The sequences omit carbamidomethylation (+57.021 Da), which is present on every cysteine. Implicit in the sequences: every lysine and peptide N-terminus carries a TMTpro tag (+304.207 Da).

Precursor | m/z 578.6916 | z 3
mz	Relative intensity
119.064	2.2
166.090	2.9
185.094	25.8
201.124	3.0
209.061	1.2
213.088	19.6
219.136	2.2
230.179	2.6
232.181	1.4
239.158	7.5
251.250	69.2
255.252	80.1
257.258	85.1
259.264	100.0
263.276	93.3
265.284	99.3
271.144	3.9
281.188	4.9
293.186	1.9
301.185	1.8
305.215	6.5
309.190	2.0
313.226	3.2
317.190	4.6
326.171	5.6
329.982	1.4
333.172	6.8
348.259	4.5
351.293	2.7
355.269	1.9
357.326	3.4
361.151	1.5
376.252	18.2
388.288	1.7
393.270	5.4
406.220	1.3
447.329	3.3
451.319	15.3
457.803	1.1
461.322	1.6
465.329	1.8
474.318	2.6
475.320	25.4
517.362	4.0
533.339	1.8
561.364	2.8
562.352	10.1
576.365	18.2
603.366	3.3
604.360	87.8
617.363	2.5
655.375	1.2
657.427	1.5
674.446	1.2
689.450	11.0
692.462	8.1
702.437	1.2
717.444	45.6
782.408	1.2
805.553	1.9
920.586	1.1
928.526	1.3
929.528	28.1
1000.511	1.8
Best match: AVEIPDLIQK (high, 99%)
Chemical formula: C67[13C]14H138N14[15N]4O22
Calculated monoisotopic mass: 1733.0584 Da
Precursor error: -3.1 ppm
Share of listed intensity explained: 30%
Bond coverage: 8 of 9
Protein's organism: Cricetulus griseus
Neutral mass: 1733.053 Da
Termini: one end was not made by the enzyme
Residues whose order the peaks leave open: I8-Q9
Ions assigned: cleaved tag at 305.215, int(IPD) at 326.171, a1 at 348.259, b1 at 376.252, a2 at 447.329, y1 at 451.319, b2 at 475.320, y2-H2O at 561.364, y2-NH3 at 562.352, a3 at 576.365, b3 at 604.360, a4 at 689.450, y3 at 692.462, b4 at 717.444, y4 at 805.553, y5 at 920.586, b6 at 929.528

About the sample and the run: The sample derives from Cricetulus griseus. The sample: run type: fraction series; strain: CHO-K1 GS; material: cells; extract: tryptic peptides, high pH reversed-phase fraction; fraction: fraction 3. Peptides were produced with trypsin as the protease. Instrument used: timsTOF Pro.